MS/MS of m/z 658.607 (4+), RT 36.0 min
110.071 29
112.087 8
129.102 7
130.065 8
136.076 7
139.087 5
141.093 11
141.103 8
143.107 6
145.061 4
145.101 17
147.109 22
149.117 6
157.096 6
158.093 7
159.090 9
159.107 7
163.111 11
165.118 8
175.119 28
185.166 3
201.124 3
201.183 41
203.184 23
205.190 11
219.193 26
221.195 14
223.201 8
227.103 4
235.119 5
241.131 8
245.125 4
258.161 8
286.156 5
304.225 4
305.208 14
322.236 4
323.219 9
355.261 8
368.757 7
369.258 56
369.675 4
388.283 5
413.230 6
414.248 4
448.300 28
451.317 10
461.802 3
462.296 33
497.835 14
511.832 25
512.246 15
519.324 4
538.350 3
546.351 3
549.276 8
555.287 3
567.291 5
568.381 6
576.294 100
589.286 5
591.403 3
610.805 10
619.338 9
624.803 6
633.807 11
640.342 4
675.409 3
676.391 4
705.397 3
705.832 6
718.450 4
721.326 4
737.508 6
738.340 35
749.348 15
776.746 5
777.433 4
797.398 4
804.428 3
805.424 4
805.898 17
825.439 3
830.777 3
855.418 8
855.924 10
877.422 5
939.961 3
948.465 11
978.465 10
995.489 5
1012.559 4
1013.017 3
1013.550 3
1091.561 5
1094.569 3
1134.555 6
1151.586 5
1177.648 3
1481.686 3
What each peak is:
m/z 112.09: immonium R-NH3
m/z 136.08: immonium Y
m/z 158.09: y1-NH3
m/z 159.09: immonium W
m/z 175.12: y1
m/z 245.13: y2-NH3
m/z 369.26: b1(2+)
m/z 369.68: y6(2+)
m/z 414.25: int. GVTR
m/z 462.30: b2(2+)
m/z 511.83: b3(2+)
m/z 512.25: y4
m/z 567.29: y10-H2O(2+)
m/z 568.38: b4(2+)
m/z 576.29: y10(2+)
m/z 624.80: y11-NH3(2+)
m/z 675.41: b7-NH3(2+)
m/z 721.33: y6-NH3
m/z 737.51: b1
m/z 738.34: y6
m/z 877.42: y7-NH3
m/z 978.47: y8-NH3
m/z 995.49: y8
m/z 1094.57: y9
m/z 1134.56: y10-NH3
m/z 1151.59: y10
Proposed peptide: (itraq8)-K(itraq8)WVLSGSNGVTRPEYSSR
Confidence in the match: 90%
Share of listed intensity explained: 39%
Bonds covered: 10 of 17
Precursor neutral mass: 2630.399 Da
Order not shown by the fragments: S5-N8, T11-R12, P13-E14, Y15-S17

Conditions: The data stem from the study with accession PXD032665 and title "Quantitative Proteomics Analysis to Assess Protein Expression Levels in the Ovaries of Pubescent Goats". The sample is from Capra hircus. Recorded for this sample: strain: Anhui white goat; material: ovary; itraq mix: prepubertal and pubertal ovaries. enzyme=trypsin. Spectra were acquired on Q Exactive HF.